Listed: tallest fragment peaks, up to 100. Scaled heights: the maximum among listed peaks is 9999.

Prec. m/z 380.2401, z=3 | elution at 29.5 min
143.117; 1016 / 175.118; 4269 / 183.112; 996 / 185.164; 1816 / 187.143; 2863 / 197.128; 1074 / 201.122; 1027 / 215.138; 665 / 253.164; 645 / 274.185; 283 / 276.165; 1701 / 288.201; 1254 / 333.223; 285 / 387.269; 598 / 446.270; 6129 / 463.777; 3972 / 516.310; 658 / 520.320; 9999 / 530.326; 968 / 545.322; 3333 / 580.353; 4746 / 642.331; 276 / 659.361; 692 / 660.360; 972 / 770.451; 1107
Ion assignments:
175.118 → y1+
185.164 → a2+
187.143 → LT-CO internal
197.128 → LT-H2O internal
215.138 → LT internal
253.164 → b5-H2O++
276.165 → y2+
446.270 → y4+
463.777 → y9++
520.320 → y10++
580.353 → b6+
770.451 → y8+
Sequences that fit: {"VLRPGGLGLTR": "50%", "VLRPGGIGLTR": "50%"}

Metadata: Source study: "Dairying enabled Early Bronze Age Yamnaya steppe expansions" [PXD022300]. Proteins were proteolysed with trypsin. Acquired on Q Exactive HF.